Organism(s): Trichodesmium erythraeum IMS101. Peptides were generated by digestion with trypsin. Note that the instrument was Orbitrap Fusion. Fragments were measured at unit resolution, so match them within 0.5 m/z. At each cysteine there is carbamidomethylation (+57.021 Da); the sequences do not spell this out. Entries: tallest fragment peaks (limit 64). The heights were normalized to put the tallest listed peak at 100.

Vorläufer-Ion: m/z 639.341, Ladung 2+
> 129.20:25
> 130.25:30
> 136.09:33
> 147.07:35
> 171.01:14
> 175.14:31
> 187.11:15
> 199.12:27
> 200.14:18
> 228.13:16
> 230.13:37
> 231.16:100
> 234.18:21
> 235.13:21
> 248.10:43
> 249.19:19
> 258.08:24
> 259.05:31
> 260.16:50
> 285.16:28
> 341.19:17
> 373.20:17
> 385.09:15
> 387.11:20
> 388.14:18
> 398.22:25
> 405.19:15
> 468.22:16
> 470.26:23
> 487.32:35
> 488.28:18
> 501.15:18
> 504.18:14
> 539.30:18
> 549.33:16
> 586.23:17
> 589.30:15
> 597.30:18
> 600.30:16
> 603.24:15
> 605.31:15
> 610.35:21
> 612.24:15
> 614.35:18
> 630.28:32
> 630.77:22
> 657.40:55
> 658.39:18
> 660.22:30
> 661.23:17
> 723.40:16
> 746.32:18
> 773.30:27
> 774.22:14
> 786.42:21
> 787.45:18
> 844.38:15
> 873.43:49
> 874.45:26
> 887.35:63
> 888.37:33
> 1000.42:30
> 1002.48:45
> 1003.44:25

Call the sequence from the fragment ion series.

The neutral mass of the precursor (m/z 639.341, 2+) is 1276.667 Da.

The y series goes from the C-terminus, and its starting value is water plus a proton (19.018):
y1 147.07: +128.05 = K/Q
y2 260.16: +113.09 = L/I
y3 373.20: +113.04 = L/I
y4 487.32: +114.12 = N
y5 600.30: +112.98 = L/I
y6 657.40: +57.10 = G
y7 786.42: +129.02 = E
y8 873.43: +87.01 = S
y9 1002.48: +129.05 = E
Step from the last y ion to MH+: 275.19 = possibly C(+57.02) + D, or F + K/Q, or K/Q + M(+15.99)

The steps fix [275.19 Da]ESEGLNLL(K/Q), where a mass stands for residues that they leave open. Leu and Ile weigh the same, so both are written L.

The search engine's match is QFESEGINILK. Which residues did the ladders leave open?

275.19: QF, 275.127 by calculation
Total: 1276.666 Da calculated, 1276.667 Da from the precursor.

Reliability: near certain, 99%
Fragment assignments: [(147.07, "y1"), (248.10, "a2"), (258.08, "b2-H2O"), (259.05, "b2-NH3"), (260.16, "y2"), (373.20, "y3"), (387.11, "b3-H2O"), (405.19, "b3"), (470.26, "y4-NH3"), (487.32, "y4"), (600.30, "y5"), (603.24, "b5-H2O"), (630.28, "precursor-H2O^2"), (657.40, "y6"), (658.39, "y6 isotope"), (660.22, "b6-H2O"), (773.30, "b7-H2O"), (774.22, "b7-H2O isotope"), (786.42, "y7"), (873.43, "y8"), (874.45, "y8 isotope"), (887.35, "b8-H2O"), (888.37, "b8-H2O isotope"), (1000.42, "b9-H2O"), (1002.48, "y9"), (1003.44, "y9 isotope")]